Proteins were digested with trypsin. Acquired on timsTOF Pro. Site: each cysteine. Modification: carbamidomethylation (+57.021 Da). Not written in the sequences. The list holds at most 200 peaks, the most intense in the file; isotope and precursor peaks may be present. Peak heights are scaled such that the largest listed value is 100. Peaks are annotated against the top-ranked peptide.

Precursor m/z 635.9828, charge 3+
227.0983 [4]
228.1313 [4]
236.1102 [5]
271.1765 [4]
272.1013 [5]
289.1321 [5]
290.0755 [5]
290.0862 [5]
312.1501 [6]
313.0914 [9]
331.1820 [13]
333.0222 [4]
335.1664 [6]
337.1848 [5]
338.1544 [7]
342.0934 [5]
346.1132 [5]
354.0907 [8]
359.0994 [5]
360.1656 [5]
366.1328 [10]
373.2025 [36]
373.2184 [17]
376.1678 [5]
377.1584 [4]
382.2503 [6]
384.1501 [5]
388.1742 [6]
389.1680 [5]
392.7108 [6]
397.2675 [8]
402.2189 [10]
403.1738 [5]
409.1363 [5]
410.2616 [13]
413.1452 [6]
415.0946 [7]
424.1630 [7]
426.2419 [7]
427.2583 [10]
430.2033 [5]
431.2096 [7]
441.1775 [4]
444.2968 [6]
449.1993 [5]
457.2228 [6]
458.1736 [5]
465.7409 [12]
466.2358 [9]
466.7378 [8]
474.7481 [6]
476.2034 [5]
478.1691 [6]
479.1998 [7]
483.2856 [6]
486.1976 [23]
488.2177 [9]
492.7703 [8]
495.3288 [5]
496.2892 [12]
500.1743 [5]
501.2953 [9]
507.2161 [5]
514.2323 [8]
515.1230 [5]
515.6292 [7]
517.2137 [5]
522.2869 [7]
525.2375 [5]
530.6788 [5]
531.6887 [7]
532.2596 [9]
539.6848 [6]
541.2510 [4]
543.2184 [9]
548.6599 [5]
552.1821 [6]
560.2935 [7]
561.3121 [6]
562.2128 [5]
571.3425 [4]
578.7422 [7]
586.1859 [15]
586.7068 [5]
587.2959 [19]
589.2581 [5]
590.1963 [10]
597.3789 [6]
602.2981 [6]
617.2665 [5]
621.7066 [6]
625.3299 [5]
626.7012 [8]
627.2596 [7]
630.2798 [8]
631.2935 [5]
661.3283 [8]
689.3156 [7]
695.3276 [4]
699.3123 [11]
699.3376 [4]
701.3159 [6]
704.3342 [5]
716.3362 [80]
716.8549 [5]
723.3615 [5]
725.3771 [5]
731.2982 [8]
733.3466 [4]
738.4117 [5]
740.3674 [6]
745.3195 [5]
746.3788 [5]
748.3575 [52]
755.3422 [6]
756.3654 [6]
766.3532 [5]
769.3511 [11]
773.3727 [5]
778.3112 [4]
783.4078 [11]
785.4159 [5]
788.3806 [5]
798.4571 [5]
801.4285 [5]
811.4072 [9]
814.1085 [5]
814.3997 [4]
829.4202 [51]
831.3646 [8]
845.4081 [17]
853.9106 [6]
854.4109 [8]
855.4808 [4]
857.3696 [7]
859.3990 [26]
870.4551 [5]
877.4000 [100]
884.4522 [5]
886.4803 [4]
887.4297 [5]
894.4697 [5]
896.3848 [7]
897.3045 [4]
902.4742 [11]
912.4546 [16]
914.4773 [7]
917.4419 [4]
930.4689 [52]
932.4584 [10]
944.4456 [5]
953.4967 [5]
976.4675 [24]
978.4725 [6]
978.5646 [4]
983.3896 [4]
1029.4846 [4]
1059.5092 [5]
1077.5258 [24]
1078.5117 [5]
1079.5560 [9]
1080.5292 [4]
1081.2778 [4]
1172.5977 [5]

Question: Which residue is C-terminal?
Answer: K, lysine.

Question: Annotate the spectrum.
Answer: 373.2025 = y3 +PEK | 501.2953 = y4 +K | 661.3283 = y5 +C | 748.3575 = y6 +S | 877.4000 = y7 +E | 976.4675 = y8 +V | 1077.5258 = y9 +T | 853.9106 = y15²⁺ | 427.2583 = b5 | 587.2959 = b6 +C | 716.3362 = b7 +E | 829.4202 = b8 +L | 930.4689 = b9 +T | 465.7409 = b9²⁺ | 483.2856 = y4-H2O | 859.3990 = y7-H2O | 430.2033 = y7-H2O²⁺ | 1059.5092 = y9-H2O | 1172.5977 = y10-H2O | 788.3806 = y13-NH3²⁺ | 845.4081 = y15-NH3²⁺ | 699.3123 = b7-NH3 | 811.4072 = b8-H2O | 912.4546 = b9-H2O | 457.2228 = b9-NH3²⁺ | 801.4285 = a8 | 902.4742 = a9 | 228.1313 = internal-GGI | 289.1321 = internal-CK | 854.4109 = y15²⁺ isotope

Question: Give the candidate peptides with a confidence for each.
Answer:
  KAGGICELTVESCKPEK 99%

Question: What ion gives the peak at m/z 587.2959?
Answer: For m/z 587.2959, the assignment is b6: the first 6 residues (KAGGIC), charge 1+.